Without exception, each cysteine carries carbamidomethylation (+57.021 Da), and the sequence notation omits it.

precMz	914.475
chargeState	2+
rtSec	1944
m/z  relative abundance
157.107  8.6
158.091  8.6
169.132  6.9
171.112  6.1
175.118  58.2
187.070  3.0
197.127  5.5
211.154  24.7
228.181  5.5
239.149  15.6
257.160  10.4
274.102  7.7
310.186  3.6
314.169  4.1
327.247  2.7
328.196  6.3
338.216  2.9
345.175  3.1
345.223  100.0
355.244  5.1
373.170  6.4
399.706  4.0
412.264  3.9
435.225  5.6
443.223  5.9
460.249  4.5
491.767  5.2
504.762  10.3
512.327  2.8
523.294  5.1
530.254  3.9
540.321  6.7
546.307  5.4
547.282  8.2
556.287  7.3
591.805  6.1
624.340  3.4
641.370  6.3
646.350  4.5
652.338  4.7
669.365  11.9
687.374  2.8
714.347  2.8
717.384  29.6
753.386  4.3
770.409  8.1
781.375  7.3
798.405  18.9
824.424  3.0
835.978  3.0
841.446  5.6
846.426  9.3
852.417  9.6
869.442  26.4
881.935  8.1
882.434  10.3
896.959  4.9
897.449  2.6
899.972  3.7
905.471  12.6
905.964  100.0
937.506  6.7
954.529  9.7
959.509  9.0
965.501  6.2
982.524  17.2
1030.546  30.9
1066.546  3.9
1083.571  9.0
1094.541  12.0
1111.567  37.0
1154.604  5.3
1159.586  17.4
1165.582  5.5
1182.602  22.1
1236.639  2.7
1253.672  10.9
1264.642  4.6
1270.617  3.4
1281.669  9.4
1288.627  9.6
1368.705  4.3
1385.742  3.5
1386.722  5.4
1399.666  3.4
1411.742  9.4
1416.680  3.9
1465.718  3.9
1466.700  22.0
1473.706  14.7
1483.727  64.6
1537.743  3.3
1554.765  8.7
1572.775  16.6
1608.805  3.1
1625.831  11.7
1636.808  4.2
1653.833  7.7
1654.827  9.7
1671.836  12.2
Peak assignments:
ion	m/z
y1	175.118
y3	345.223
y4	460.249
y5	547.282
y6	646.350
y7	717.384
y8	846.426
y9	959.509
y10	1030.546
y11	1159.586
y12	1288.627
y13	1416.680
y14	1473.706
y15	1572.775
y16	1671.836
b3	355.244
b4	412.264
b5	540.321
b6	669.365
b7	798.405
b8	869.442
b8^2	435.225
b9	982.524
b9^2	491.767
b10	1111.567
b10^2	556.287
b11	1182.602
b11^2	591.805
b12	1281.669
b13	1368.705
b14	1483.727
b15	1554.765
b16	1653.833
y1-H2O	157.107
y1-NH3	158.091
y2-NH3	257.160
y3-NH3	328.196
y4-NH3	443.223
y5-NH3	530.254
y12-H2O	1270.617
y13-NH3	1399.666
y16-NH3	1654.827
b2-NH3	239.149
b3-NH3	338.216
b5-NH3	523.294
b6-NH3	652.338
b7-NH3	781.375
b8-NH3	852.417
b9-NH3	965.501
b10-NH3	1094.541
b11-NH3	1165.582
b12-NH3	1264.642
b14-H2O	1465.718
b14-NH3	1466.700
b15-NH3	1537.743
b16-NH3	1636.808
a2	228.181
a3	327.247
a5	512.327
a6	641.370
a7	770.409
a8	841.446
a9	954.529
a10	1083.571
a11	1154.604
a12	1253.672
a16	1625.831
parent-H2O^2	905.471
parent-NH3^2	905.964
int. AV	171.112
int. DA	187.070
int. SDA	274.102
int. EAI	314.169
int. AVSD	373.170
Putative peptide: RVVGQEEAIEAVSDAVR (prob. 0.99)
Mods: none
Elemental formula: C76H130N24O28
Explained intensity: 87%
From protein: Chaperone protein ClpB (clpB, A5FED1)
Position in protein: 567-583
Protein's organism: Flavobacterium johnsoniae

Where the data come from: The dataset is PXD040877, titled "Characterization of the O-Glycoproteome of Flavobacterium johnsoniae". Sample origin: Flavobacterium johnsoniae UW101. Recorded for this sample: strain: UW101; material: soluble fraction; extract: SDS-PAGE gel bands, trypsin digest. The proteins were cleaved with trypsin. Data were collected on Orbitrap Fusion Lumos.